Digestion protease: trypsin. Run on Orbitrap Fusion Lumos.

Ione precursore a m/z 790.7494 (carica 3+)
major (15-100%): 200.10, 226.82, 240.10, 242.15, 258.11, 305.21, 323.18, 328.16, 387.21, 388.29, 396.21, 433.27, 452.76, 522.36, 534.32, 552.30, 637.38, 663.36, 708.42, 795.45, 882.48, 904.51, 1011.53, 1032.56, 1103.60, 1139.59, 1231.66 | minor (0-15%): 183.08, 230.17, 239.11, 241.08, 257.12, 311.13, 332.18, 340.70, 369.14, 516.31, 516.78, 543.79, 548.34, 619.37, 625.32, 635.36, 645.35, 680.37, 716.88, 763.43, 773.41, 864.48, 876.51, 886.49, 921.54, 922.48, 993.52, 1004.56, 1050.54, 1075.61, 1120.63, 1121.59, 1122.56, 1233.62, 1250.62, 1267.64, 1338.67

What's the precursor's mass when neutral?
Mass (neutral) 2369.226 Da, computed as (m/z − 1.00728) × 3.

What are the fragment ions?
y2 = 522.36, y3 = 637.38, y4 = 708.42, y5 = 795.45, y6 = 882.48, y7 = 1011.53, y8 = 1139.59, y9 = 1267.64, b1 = 433.27, b2 = 534.32, b3 = 663.36, b5 = 904.51, b6 = 1032.56, b7 = 1103.60, b8 = 1231.66, y3-H2O = 619.37, y6-H2O = 864.48, y7-H2O = 993.52, y8-NH3 = 1122.56, y9-NH3 = 1250.62, y9-H2O++ = 625.32, b2-H2O = 516.31, b3-H2O = 645.35, b4-H2O = 773.41, b5-H2O = 886.49, a3 = 635.36, a5 = 876.51, a6 = 1004.56, a7 = 1075.61, internal QA = 200.10, internal EQ-H2O = 240.10, internal QL = 242.15, internal QQ = 257.12, internal EQ = 258.11, internal QAQ = 328.16, internal DK[TMTpro] = 548.34, intact tag = 305.21

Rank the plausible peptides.
- [TMTpro]-QTEQLQAQQESSADK[TMTpro]A (confidence 99%)

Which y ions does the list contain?
y2, y3, y4, y5, y6, y7, y8 and y9.

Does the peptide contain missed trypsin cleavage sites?
1 missed, following K15.